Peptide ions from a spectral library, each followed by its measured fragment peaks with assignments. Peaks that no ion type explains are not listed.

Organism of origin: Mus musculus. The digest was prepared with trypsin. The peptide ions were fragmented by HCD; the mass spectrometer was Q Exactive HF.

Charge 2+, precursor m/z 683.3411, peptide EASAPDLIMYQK
129.1026 100 y1-H2O
130.0866 34 y1-NH3
136.0759 92 Y immonium
147.1131 30 y1
173.0924 36 a2
183.0768 57 b2-H2O
201.0874 21 b2
258.1451 18 y2-NH3
270.1086 47 b3-H2O
275.1711 15 y2
288.1192 34 b3
326.1713 62 int(PDL)
438.2355 29 y3
439.2568 17 int(PDLI)
569.2760 38 y4
570.2995 14 int(PDLIM)
795.4455 15 y6
910.4683 15 y7
1007.5247 41 y8
Match probability: 99%